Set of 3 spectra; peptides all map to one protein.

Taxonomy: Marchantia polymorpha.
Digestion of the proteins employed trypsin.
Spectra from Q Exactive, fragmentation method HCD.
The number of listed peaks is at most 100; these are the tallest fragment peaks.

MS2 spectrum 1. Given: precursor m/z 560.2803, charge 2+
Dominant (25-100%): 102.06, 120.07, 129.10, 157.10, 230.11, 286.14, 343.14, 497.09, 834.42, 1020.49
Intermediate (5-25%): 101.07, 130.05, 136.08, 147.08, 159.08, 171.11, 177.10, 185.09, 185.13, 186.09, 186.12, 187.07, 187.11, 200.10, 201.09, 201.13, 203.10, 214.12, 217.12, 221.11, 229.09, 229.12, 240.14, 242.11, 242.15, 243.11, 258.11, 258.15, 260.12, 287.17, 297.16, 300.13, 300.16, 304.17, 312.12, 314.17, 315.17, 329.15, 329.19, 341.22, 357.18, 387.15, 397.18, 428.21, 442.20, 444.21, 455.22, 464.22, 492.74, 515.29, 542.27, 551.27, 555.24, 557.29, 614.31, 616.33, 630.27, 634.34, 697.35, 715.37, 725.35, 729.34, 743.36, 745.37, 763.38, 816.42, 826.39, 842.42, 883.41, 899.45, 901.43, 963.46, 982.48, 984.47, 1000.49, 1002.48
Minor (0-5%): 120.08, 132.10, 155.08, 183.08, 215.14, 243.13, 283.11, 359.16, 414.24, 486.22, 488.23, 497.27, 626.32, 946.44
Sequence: VGEAEKDLGTT
Estimated confidence: 0.99
Not ruled out: -
Identified fragments: y1-H2O (102.06) | y1 (120.07) | a2 (129.10) | b2 (157.10) | int(GT) (159.08) | int(LG) (171.11) | int(EA-H2O) (183.08) | int(GE) (187.07) | int(EA) (201.09) | int(DL-CO) (201.13) | y2-H2O (203.10) | y2 (221.11) | int(DL) (229.12) | int(GEA) (258.11) | a3 (258.15) | y3-H2O (260.12) | b3 (286.14) | a4 (329.19) | b4 (357.18) | int(GEAE) (387.15) | int(KDLG) (414.24) | int(AEKD) (444.21) | b5 (486.22) | y5-H2O (488.23) | p-H2O(2+) (551.27) | b6 (614.31) | y6-H2O (616.33) | y6 (634.34) | b7 (729.34) | y7-H2O (745.37) | y7 (763.38) | y8-H2O (816.42) | y8 (834.42) | b8 (842.42) | b9 (899.45) | y9-NH3 (946.44) | y9 (963.46) | b10-H2O (982.48) | b10 (1000.49) | y10-H2O (1002.48) | y10 (1020.49)

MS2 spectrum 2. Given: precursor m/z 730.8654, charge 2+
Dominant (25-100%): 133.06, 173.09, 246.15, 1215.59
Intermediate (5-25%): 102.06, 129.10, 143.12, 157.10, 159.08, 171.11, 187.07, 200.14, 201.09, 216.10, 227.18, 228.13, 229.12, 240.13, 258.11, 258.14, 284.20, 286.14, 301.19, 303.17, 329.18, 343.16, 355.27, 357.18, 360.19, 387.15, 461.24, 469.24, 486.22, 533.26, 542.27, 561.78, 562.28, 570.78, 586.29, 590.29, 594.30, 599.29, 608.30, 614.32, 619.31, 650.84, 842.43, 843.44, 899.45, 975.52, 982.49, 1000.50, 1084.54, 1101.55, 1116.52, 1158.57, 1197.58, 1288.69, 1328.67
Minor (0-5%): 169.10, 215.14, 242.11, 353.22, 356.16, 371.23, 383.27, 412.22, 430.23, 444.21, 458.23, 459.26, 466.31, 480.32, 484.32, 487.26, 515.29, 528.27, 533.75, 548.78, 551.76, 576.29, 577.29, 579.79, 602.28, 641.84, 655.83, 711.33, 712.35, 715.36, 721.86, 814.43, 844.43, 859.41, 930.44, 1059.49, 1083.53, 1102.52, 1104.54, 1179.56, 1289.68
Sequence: VGEAEKDLGTTGGIN
Estimated confidence: 0.99
Not ruled out: -
Identified fragments: immonium E (102.06) | a2 (129.10) | y1 (133.06) | int(LG-CO) (143.12) | b2 (157.10) | int(GT) (159.08) | int(LG) (171.11) | int(EA-CO) (173.09) | int(GE) (187.07) | int(EA) (201.09) | int(TGG) (216.10) | y2-H2O (228.13) | y2-NH3 (229.12) | y2 (246.15) | int(GEA) (258.11) | a3 (258.14) | b3 (286.14) | y3 (303.17) | a4 (329.18) | y4-NH3 (343.16) | b4 (357.18) | y4 (360.19) | y5-NH3 (444.21) | a5 (458.23) | y5 (461.24) | b5 (486.22) | b11-H2O(2+) (542.27) | y6 (562.28) | b12-H2O(2+) (570.78) | b12(2+) (579.79) | b13-H2O(2+) (599.29) | y7-NH3 (602.28) | b13(2+) (608.30) | b6 (614.32) | y7 (619.31) | b14-H2O(2+) (655.83) | b7-H2O (711.33) | y8-NH3 (715.36) | p-H2O(2+) (721.86) | b8 (842.43) | b9 (899.45) | y10 (975.52) | b10-H2O (982.49) | b10 (1000.50) | b11-H2O (1083.53) | b11-H2O isotope (1084.54) | b11 (1101.55) | b12 (1158.57) | b13-H2O (1197.58) | b13 (1215.59) | b14 (1328.67)

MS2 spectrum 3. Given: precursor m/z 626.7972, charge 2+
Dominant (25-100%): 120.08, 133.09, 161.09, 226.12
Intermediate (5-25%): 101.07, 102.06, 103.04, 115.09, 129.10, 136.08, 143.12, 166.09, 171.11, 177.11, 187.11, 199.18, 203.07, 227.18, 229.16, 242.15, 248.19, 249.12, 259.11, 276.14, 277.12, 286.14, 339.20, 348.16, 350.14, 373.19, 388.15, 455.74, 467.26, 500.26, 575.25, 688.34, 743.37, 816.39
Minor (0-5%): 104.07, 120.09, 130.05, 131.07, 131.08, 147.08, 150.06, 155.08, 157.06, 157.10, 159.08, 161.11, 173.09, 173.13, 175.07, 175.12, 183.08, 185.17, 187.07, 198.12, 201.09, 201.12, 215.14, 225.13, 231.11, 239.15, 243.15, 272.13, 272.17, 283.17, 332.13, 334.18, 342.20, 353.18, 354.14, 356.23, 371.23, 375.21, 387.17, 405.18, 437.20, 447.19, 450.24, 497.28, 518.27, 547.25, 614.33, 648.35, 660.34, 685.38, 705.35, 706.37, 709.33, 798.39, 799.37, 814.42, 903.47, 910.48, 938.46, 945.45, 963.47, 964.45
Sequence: SDFPQLQFEAA
Estimated confidence: 0.99
Not ruled out: -
Identified fragments: immonium Q (101.07) | immonium E (102.06) | immonium F (120.08) | y2 (161.09) | a2 (175.07) | b2 (203.07) | y3-H2O (272.13) | b3-H2O (332.13) | int(PQL) (339.20) | int(FEA) (348.16) | b3 (350.14) | int(FPQ) (373.19) | int(QFE-H2O) (387.17) | int(QFE) (405.18) | y4 (437.20) | b4 (447.19) | int(PQLQ) (467.26) | int(LQFE) (518.27) | y5-H2O (547.25) | b5 (575.25) | int(PQLQF) (614.33) | y6-H2O (660.34) | b6 (688.34) | int(PQLQFE) (743.37) | b7-H2O (798.39) | b7-NH3 (799.37) | b7 (816.39) | y8 (903.47) | b8-H2O (945.45) | b8 (963.47)

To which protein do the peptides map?
Importin subunit alpha (AXG93_154s1720, A0A176VIB3).

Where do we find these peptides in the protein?
SDFPQLQFEAA (127-137), VGEAEKDLGTT (442-452), VGEAEKDLGTTGGIN (442-456).

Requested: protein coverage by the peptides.
5% of the protein: 26 of 531 residues.